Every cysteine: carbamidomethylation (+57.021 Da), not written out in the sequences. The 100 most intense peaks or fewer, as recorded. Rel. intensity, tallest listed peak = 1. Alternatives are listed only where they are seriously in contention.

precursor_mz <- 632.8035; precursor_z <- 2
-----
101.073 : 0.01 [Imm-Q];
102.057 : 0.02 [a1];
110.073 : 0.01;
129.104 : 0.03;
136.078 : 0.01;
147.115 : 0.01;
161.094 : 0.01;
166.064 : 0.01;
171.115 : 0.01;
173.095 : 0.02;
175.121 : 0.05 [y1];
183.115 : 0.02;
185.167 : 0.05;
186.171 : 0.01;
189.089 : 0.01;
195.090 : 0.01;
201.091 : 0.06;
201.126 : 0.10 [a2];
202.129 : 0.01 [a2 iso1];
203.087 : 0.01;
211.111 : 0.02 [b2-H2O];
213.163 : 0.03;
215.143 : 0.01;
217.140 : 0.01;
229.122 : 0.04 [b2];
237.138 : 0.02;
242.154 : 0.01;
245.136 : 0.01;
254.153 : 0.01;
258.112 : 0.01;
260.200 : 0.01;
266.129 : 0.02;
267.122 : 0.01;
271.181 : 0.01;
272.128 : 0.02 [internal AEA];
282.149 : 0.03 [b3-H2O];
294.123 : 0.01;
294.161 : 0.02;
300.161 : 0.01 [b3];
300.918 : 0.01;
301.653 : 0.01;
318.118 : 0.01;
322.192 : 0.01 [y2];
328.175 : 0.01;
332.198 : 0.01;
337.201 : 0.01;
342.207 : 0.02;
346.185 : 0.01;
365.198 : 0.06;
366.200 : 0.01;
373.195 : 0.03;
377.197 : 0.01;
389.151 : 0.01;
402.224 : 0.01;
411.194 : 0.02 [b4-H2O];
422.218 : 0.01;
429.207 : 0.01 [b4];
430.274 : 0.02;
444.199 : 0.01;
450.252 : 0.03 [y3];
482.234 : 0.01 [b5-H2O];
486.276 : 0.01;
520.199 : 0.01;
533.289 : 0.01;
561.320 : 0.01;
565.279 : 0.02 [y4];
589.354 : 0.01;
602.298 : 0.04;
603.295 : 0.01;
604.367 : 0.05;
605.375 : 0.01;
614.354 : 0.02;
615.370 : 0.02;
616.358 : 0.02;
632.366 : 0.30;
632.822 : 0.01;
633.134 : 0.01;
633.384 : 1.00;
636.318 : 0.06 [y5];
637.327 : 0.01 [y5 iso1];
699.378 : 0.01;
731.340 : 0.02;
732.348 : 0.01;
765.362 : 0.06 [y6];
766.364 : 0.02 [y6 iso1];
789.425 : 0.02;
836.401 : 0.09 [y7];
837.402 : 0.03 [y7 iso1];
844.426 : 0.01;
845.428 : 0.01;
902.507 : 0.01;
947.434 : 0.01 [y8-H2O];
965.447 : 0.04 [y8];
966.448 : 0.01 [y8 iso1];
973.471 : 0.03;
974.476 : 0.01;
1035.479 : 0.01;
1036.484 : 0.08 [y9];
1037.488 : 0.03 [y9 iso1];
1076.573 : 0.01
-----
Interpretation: EVAEAEADQFR, 0.99
PTMs: none
Chemical formula: C53H81N15O21
Calculated monoisotopic mass: 1263.5731 Da
Precursor error: +15.3 ppm
Cleavages seen: 9 of 10
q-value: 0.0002
Residues whose order the peaks leave open: E1-V2

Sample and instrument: Experimental condition: material: bacterial cells; medium: meat simulation medium; time: exponential growth phase. Proteins were cut into peptides with trypsin. Peptides were fragmented with HCD and the spectra were recorded on Q Exactive HF-X.